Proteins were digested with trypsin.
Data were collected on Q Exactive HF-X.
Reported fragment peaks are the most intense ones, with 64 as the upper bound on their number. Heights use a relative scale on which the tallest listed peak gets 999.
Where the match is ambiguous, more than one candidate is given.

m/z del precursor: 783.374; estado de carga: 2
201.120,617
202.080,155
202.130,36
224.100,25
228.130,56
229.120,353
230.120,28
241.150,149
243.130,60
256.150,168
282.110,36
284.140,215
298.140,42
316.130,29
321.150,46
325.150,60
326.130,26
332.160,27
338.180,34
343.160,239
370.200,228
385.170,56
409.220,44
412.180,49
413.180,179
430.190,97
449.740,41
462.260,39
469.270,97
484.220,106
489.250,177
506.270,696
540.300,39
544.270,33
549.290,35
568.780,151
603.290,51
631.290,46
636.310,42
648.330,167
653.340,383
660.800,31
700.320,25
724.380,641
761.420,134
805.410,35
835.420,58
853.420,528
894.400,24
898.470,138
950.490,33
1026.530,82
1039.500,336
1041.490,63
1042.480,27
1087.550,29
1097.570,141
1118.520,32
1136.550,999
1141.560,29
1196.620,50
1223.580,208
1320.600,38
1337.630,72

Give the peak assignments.
338.18 [y2]; 409.22 [y3]; 506.27 [y4]; 653.34 [y5]; 724.38 [y6]; 853.42 [y7]; 1039.50 [y8]; 1136.55 [y9]; 568.78 [y9++]; 1223.58 [y10]; 1337.63 [y11]; 229.12 [b2]; 343.16 [b3]; 430.19 [b4]; 321.15 [y2-NH3]; 489.25 [y4-NH3]; 636.31 [y5-NH3]; 835.42 [y7-H2O]; 603.29 [y10-H2O++]; 1320.60 [y11-NH3]; 660.80 [y11-NH3++]; 325.15 [b3-H2O]; 326.13 [b3-NH3]; 412.18 [b4-H2O]; 1042.48 [b9-H2O]; 201.12 [a2]; 202.08 [int(NS)]; 284.14 [int(PW)]; 316.13 [int(WE)]; 332.16 [int(PAY)]; 413.18 [int(PWE)]; 484.22 [int(PWEA)]; 631.29 [int(PWEAF)]

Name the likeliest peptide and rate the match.
DLNSPWEAFPAYR (confident, 99%)